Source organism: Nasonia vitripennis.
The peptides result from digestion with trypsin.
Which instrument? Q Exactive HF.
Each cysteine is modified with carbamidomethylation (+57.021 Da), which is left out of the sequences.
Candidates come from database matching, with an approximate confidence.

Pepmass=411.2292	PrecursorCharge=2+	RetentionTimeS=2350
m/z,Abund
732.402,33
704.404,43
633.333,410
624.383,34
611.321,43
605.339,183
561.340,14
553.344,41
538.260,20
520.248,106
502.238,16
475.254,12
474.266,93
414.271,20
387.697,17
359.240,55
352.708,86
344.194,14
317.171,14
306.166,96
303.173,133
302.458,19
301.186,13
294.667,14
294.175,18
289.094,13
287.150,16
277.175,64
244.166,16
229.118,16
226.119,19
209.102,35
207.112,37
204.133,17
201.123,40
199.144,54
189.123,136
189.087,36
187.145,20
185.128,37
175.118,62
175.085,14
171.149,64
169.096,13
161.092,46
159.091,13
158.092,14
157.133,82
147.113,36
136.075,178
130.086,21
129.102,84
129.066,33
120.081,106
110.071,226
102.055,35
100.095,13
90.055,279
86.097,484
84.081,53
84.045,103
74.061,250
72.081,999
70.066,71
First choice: FRESLVA (0.80)
Measured neutral mass: 820.444 Da
Labelled peaks:
72.081: immonium V
84.045: immonium E-H2O
86.097: immonium L/I
90.055: y1
102.055: immonium E
120.081: immonium F
189.123: y2
201.123: SL internal
287.150: b2-NH3
317.171: b5^2
502.238: b4-H2O
520.248: b4
605.339: a5
633.333: b5
704.404: a6
732.402: b6